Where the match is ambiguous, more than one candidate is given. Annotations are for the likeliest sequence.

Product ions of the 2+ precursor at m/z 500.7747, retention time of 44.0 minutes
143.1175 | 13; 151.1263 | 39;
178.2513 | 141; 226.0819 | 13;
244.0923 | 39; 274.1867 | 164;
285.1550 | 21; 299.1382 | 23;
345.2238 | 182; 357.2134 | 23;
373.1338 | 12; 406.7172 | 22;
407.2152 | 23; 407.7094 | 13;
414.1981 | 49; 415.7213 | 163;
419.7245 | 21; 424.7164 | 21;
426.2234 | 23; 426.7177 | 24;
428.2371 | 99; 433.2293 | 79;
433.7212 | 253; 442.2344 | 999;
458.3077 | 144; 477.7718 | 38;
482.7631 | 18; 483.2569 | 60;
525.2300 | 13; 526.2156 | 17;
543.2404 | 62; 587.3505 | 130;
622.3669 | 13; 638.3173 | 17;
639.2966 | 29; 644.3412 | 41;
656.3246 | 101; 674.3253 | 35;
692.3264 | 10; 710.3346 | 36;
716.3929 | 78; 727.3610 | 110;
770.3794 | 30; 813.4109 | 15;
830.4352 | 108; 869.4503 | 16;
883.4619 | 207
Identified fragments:
a2 143.1175
internal NE-18 226.0819
internal NE 244.0923
y2 274.1867
b3 285.1550
y3 345.2238
internal NEE 373.1338
y7-18^2 406.7172
y7-18^2+i 407.2152
b4 414.1981
y7^2 415.7213
b8-18^2 433.2293
b8-17^2 433.7212
b8^2 442.2344
y4 458.3077
b5-18 525.2300
b5-17 526.2156
b5 543.2404
y5 587.3505
b6-18 638.3173
b6-17 639.2966
b6 656.3246
b7-17 710.3346
y6 716.3929
b7 727.3610
y7-17 813.4109
y7 830.4352
b8 883.4619
Proposed sequence: GLNEEIARV
P(correct): 99%
Competing matches: n/a
PTMs: none; Chemical formula: C42H73N13O15; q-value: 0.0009; Source protein: Kinetochore protein NDC80 homolog (NDC80, O14777); Residues: 330-338; Precursor neutral mass: 999.535 Da; Order taken from the database: G1-L2

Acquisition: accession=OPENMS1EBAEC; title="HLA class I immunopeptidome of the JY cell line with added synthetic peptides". The sample was sourced from Homo sapiens. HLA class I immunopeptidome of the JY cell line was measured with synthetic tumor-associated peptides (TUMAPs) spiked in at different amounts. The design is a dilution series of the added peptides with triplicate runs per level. Recorded for this sample: strain: JY cell line. Was there a digestion step? No, the peptides were measured without protease treatment. Ion dissociation was performed by CID.